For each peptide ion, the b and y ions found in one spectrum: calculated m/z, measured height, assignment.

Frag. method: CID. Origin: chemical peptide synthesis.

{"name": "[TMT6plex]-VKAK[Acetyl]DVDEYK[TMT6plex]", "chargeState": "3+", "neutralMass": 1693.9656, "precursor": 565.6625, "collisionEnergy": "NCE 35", "peakList": [[229.170, 1, "b2(2+)"], [334.694, 1, "y3(2+)"], [349.742, 12, "b4(2+)"], [376.276, 81, "y1"], [392.208, 2, "y4(2+)"], [407.255, 54, "b5(2+)"], [441.742, 6, "y5(2+)"], [457.334, 99, "b2"], [499.256, 5, "y6(2+)"], [514.303, 80, "b7(2+)"], [528.371, 18, "b3"], [539.339, 100, "y2"], [578.824, 36, "b8(2+)"], [584.308, 5, "y7(2+)"], [619.827, 6, "y8(2+)"], [660.356, 65, "b9(2+)"], [668.382, 43, "y3"], [683.874, 2, "y9(2+)"], [698.476, 13, "b4"], [783.409, 71, "y4"], [813.503, 12, "b5"], [882.477, 11, "y5"], [912.572, 6, "b6"], [997.504, 10, "y6"], [1027.599, 1, "b7"], [1167.609, 1, "y7"]]}

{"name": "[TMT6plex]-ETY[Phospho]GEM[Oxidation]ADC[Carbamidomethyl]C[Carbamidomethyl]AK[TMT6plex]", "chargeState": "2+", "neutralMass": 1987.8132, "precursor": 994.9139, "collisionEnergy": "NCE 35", "peakList": [[359.213, 16, "b1"], [376.276, 12, "y1"], [447.313, 7, "y2"], [460.260, 5, "b2"], [607.344, 10, "y3"], [703.290, 6, "b3"], [760.312, 6, "b4"], [765.287, 4, "y10(2+)"], [767.374, 100, "y4"], [815.811, 4, "y11(2+)"], [882.401, 19, "y5"], [889.354, 21, "b5"], [953.438, 87, "y6"], [1036.390, 13, "b6"], [1100.474, 6, "y7"], [1107.427, 7, "b7"], [1222.454, 47, "b8"], [1286.538, 5, "y9"], [1382.484, 2, "b9"], [1529.567, 4, "y10"], [1542.515, 2, "b10"], [1613.552, 4, "b11"], [1630.615, 7, "y11"]]}

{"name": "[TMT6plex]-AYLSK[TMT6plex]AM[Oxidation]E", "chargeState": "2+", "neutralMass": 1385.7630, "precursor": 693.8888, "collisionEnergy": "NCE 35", "peakList": [[295.096, 2, "y2"], [301.207, 35, "b1"], [464.271, 37, "b2"], [511.326, 67, "b5(2+)"], [543.789, 4, "y7(2+)"], [546.845, 100, "b6(2+)"], [577.355, 40, "b3"], [620.362, 75, "b7(2+)"], [664.387, 24, "b4"], [723.391, 9, "y4"], [810.423, 36, "y5"], [923.507, 23, "y6"], [1021.645, 6, "b5"], [1086.570, 28, "y7"], [1092.682, 4, "b6"]]}

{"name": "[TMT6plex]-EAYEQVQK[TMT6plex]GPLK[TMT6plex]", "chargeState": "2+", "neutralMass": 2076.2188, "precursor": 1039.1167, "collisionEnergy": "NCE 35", "peakList": [[359.213, 16, "b1"], [376.276, 36, "y1"], [430.250, 18, "b2"], [489.360, 3, "y2"], [564.879, 15, "y6(2+)"], [586.413, 30, "y3"], [593.313, 21, "b3"], [614.413, 6, "y7(2+)"], [643.434, 100, "y4"], [678.442, 25, "y8(2+)"], [717.903, 8, "b8(2+)"], [722.356, 44, "b4"], [742.964, 13, "y9(2+)"], [746.414, 12, "b9(2+)"], [794.940, 7, "b10(2+)"], [824.495, 15, "y10(2+)"], [850.414, 63, "b5"], [851.482, 68, "b11(2+)"], [860.014, 96, "y11(2+)"], [949.483, 54, "b6"], [1000.692, 56, "y5"], [1077.541, 39, "b7"], [1128.750, 42, "y6"], [1227.819, 31, "y7"], [1355.877, 28, "y8"], [1434.799, 66, "b8"], [1484.920, 19, "y9"], [1491.821, 30, "b9"], [1647.983, 11, "y10"], [1701.958, 30, "b11"], [1719.021, 15, "y11"]]}

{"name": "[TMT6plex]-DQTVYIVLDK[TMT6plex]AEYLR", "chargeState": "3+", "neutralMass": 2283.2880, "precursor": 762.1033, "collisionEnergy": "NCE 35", "peakList": [[288.203, 3, "y2"], [345.197, 14, "b1"], [451.266, 27, "y3"], [473.256, 10, "b2"], [504.806, 100, "y6(2+)"], [562.319, 8, "y7(2+)"], [574.303, 14, "b3"], [580.309, 5, "y4"], [618.861, 5, "y8(2+)"], [651.346, 10, "y5"], [668.395, 13, "y9(2+)"], [673.372, 38, "b4"], [724.937, 5, "y10(2+)"], [806.469, 20, "y11(2+)"], [817.482, 25, "b10(2+)"], [836.435, 41, "b5"], [853.000, 18, "b11(2+)"], [856.003, 8, "y12(2+)"], [906.527, 14, "y13(2+)"], [917.522, 77, "b12(2+)"], [949.519, 30, "b6"], [970.556, 28, "y14(2+)"], [999.053, 38, "b13(2+)"], [1008.604, 16, "y6"], [1048.588, 20, "b7"], [1055.595, 49, "b14(2+)"], [1123.631, 13, "y7"], [1161.672, 9, "b8"], [1236.715, 10, "y8"], [1276.699, 41, "b9"], [1335.783, 8, "y9"], [1448.867, 3, "y10"], [1611.931, 4, "y11"]]}

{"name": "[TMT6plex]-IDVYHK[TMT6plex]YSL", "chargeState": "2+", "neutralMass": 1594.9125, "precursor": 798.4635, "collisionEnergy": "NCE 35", "peakList": [[343.254, 14, "b1"], [438.761, 2, "y5(2+)"], [458.281, 100, "b2"], [557.350, 31, "b3"], [569.827, 2, "y7(2+)"], [607.869, 94, "b6(2+)"], [627.340, 5, "y8(2+)"], [689.400, 96, "b7(2+)"], [720.413, 66, "b4"], [732.916, 66, "b8(2+)"], [739.455, 37, "y4"], [857.472, 19, "b5"], [876.514, 44, "y5"], [1039.577, 45, "y6"], [1138.646, 75, "y7"], [1253.673, 34, "y8"]]}

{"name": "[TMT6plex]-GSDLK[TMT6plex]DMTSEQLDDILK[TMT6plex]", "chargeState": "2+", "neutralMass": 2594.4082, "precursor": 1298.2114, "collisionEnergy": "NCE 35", "peakList": [[376.276, 9, "y1"], [489.251, 29, "b3"], [601.845, 2, "y8(2+)"], [602.335, 46, "b4"], [695.885, 3, "y10(2+)"], [697.374, 1, "b9(2+)"], [717.471, 53, "y4"], [761.895, 3, "b10(2+)"], [825.924, 7, "b11(2+)"], [832.498, 9, "y5"], [882.466, 3, "b12(2+)"], [939.980, 17, "b13(2+)"], [945.582, 10, "y6"], [959.593, 16, "b5"], [997.493, 52, "b14(2+)"], [1054.090, 81, "y14(2+)"], [1073.640, 17, "y7"], [1074.620, 100, "b6"], [1110.577, 12, "b16(2+)"], [1111.603, 4, "y15(2+)"], [1155.119, 7, "y16(2+)"], [1202.683, 10, "y8"], [1205.660, 11, "b7"], [1306.708, 3, "b8"], [1390.763, 17, "y10"], [1393.740, 5, "b9"], [1521.803, 55, "y11"], [1522.782, 43, "b10"], [1636.830, 12, "y12"], [1650.841, 9, "b11"], [1763.925, 8, "b12"], [1878.952, 37, "b13"], [1993.979, 34, "b14"]]}

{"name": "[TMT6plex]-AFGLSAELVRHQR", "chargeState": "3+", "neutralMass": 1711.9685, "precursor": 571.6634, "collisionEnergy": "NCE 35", "peakList": [[175.119, 15, "y1"], [220.622, 1, "y3(2+)"], [298.672, 1, "y4(2+)"], [301.207, 12, "b1"], [303.178, 15, "y2"], [348.207, 3, "y5(2+)"], [404.749, 69, "y6(2+)"], [440.236, 38, "y3"], [448.276, 10, "b2"], [469.270, 3, "y7(2+)"], [504.789, 16, "y8(2+)"], [505.297, 25, "b3"], [548.305, 12, "y9(2+)"], [596.338, 15, "y4"], [618.381, 28, "b4"], [633.357, 19, "y11(2+)"], [637.377, 56, "b10(2+)"], [695.406, 3, "y5"], [705.413, 47, "b5"], [706.891, 59, "y12(2+)"], [769.936, 100, "b12(2+)"], [776.450, 19, "b6"], [808.490, 4, "y6"], [905.493, 47, "b7"], [1018.577, 9, "b8"], [1117.646, 4, "b9"]]}

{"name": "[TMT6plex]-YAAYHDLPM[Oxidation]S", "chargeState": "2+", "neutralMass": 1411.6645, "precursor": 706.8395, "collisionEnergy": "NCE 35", "peakList": [[253.085, 3, "y2"], [350.138, 54, "y3"], [358.158, 3, "y6(2+)"], [393.234, 1, "b1"], [418.219, 12, "b5(2+)"], [439.689, 2, "y7(2+)"], [463.222, 9, "y4"], [464.271, 4, "b2"], [475.208, 11, "y8(2+)"], [475.732, 21, "b6(2+)"], [510.726, 1, "y9(2+)"], [532.274, 43, "b7(2+)"], [535.308, 7, "b3"], [578.249, 9, "y5"], [580.801, 9, "b8(2+)"], [654.318, 83, "b9(2+)"], [715.308, 3, "y6"], [835.430, 22, "b5"], [878.371, 2, "y7"], [949.408, 7, "y8"], [950.457, 31, "b6"], [1020.445, 2, "y9"], [1063.541, 100, "b7"], [1160.594, 1, "b8"]]}

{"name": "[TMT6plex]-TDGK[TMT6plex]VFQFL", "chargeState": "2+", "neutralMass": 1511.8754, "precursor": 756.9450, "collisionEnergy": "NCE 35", "peakList": [[279.170, 1, "y2"], [331.218, 6, "b1"], [430.766, 8, "b4(2+)"], [446.245, 69, "b2"], [480.300, 21, "b5(2+)"], [503.266, 2, "b3"], [553.834, 25, "b6(2+)"], [554.297, 20, "y4"], [617.863, 93, "b7(2+)"], [691.398, 100, "b8(2+)"], [860.524, 5, "b4"], [959.593, 7, "b5"], [1010.624, 1, "y6"], [1067.645, 62, "y7"], [1106.661, 7, "b6"], [1182.672, 9, "y8"], [1234.720, 2, "b7"]]}